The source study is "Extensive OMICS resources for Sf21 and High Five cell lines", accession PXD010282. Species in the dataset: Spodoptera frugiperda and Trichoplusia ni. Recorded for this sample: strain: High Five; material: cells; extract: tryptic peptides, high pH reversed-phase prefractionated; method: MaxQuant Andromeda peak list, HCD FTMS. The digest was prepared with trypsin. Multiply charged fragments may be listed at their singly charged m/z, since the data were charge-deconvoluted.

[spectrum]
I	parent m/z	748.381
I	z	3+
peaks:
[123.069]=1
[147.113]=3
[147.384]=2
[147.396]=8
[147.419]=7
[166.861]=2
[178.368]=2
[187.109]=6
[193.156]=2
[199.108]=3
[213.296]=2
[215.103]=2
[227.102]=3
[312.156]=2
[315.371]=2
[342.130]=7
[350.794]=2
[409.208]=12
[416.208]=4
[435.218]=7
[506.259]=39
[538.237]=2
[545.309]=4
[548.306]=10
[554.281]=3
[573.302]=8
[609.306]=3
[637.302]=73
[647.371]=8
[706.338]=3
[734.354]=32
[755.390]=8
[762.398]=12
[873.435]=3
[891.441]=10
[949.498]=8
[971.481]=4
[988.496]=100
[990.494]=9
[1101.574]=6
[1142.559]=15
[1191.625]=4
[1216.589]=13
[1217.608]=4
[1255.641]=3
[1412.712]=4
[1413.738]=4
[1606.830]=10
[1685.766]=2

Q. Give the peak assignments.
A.
147.113 → y_1 +K
435.218 → y_4 +NSS
548.306 → y_5 +L
647.371 → y_6 +V
762.398 → y_7 +D
891.441 → y_8 +E
988.496 → y_9 +P
1101.574 → y_10 +L
1216.589 → y_11 +D
1412.712 → y_13 +PV
755.390 → y_14(2+) +P
1606.830 → y_15 +P
538.237 → b_4
637.302 → b_5 +V
734.354 → b_6 +P
416.208 → b_7(2+) +P
1142.559 → b_10 +PVD
1255.641 → b_11 +L
873.435 → y_8-H2O
971.481 → y_9-NH3
573.302 → b_5-CH4SO
609.306 → a_5
187.109 → int. VD-CO
199.108 → int. PE-CO
215.103 → int. VD
227.102 → int. PE
312.156 → int. PVD
342.130 → int. PED
409.208 → int. PPVD
506.259 → int. PPPVD
554.281 → int. PEDVL

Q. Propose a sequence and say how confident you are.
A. KM[Oxidation]DFVPPPVDLPEDVLNSSK (prob. 99%)